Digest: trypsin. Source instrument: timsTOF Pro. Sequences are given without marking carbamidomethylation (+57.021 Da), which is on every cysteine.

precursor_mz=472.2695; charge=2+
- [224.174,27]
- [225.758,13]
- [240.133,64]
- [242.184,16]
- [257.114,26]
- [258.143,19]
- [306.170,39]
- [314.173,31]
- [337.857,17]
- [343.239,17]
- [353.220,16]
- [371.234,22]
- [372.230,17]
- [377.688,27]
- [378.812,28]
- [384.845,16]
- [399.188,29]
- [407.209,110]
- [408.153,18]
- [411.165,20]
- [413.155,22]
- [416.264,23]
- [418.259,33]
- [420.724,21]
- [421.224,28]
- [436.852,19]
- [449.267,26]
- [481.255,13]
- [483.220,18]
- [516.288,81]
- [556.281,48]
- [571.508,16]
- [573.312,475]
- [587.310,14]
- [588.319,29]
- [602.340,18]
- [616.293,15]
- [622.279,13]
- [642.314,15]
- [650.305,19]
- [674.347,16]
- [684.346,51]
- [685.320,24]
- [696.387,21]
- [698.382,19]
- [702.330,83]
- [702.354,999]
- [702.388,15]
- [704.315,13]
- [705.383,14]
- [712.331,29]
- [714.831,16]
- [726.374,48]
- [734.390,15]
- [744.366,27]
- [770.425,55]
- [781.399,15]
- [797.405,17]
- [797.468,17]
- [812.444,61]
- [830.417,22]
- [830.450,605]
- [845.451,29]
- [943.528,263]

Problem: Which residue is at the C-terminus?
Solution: Residue: arginine (R).

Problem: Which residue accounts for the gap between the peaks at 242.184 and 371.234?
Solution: Gap of 129.050 observed, consistent with residue mass 129.043 for glutamate (E).

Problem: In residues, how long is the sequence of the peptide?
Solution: 8 residues.

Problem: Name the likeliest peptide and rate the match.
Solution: LKEGQNVR, probability 99%

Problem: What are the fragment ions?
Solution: 224.174 -> b2-18; 240.133 -> int KE-18; 242.184 -> b2; 258.143 -> int KE; 343.239 -> a3; 353.220 -> b3-18; 371.234 -> b3; 407.209 -> y7-17(2+); 516.288 -> y4; 556.281 -> y5-17; 573.312 -> y5; 684.346 -> y6-18; 685.320 -> y6-17; 702.354 -> y6; 812.444 -> y7-18; 830.450 -> y7; 943.528 -> p

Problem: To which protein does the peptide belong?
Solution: Multicopper oxidase PcoA (CCNA_01015, A0A0H3C598), residues 76 to 83.

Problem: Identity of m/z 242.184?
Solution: The ion b2 accounts for m/z 242.184: the first 2 residues (LK), charge 1+.